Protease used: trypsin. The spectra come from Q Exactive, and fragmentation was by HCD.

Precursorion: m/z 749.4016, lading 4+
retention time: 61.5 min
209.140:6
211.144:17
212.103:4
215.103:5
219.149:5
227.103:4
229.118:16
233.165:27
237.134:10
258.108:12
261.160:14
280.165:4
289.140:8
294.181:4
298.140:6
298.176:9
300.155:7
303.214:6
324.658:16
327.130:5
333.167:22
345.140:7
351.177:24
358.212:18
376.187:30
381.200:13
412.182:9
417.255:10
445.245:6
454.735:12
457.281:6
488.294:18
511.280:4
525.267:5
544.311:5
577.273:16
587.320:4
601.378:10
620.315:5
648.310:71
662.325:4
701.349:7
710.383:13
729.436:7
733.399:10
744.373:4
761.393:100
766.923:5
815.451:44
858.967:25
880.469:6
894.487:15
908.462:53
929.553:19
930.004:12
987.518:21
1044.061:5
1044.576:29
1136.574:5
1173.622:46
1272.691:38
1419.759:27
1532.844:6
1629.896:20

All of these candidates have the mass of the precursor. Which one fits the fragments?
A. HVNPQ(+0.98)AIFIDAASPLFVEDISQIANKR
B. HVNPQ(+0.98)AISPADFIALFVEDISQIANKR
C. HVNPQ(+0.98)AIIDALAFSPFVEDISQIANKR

A, peptide HVNPQ(+0.98)AIFIDAASPLFVEDISQIANKR. A count of matched b and y ions gives 33 for A, 22 for B and 20 for C.

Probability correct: 95%
Peak labels:
303.214,y2 +KR
417.255,y3 +N
488.294,y4 +A
601.378,y5 +I
729.436,y6 +Q
929.553,y8 +IS
1044.576,y9 +D
1173.622,y10 +E
587.320,y10^2
1272.691,y11 +V
1419.759,y12 +F
710.383,y12^2
1532.844,y13 +L
766.923,y13^2
1629.896,y14 +P
815.451,y14^2
858.967,y15^2 +S
894.487,y16^2 +A
930.004,y17^2 +A
987.518,y18^2 +D
1044.061,y19^2 +I
237.134,b2 +HV
351.177,b3 +N
577.273,b5 +PQ(+0.98)
289.140,b5^2
648.310,b6 +A
324.658,b6^2
761.393,b7 +I
381.200,b7^2
908.462,b8 +F
454.735,b8^2
511.280,b9^2 +I
1136.574,b10 +D
333.167,b3-H2O
744.373,b7-NH3
209.140,a2
620.315,a6
733.399,a7
880.469,a8
211.144,int. PL
212.103,int. NP
227.103,int. PQ(+0.98)
229.118,int. ID
233.165,int. IF-CO
258.108,int. DAA
261.160,int. IF
280.165,int. SPL-H2O
298.140,int. PQ(+0.98)A
298.176,int. SPL
300.155,int. IDA
345.140,int. DAAS
358.212,int. PLF
376.187,int. FID
412.182,int. NPQ(+0.98)A
445.245,int. SPLF
457.281,int. PLFV
701.349,int. PLFVED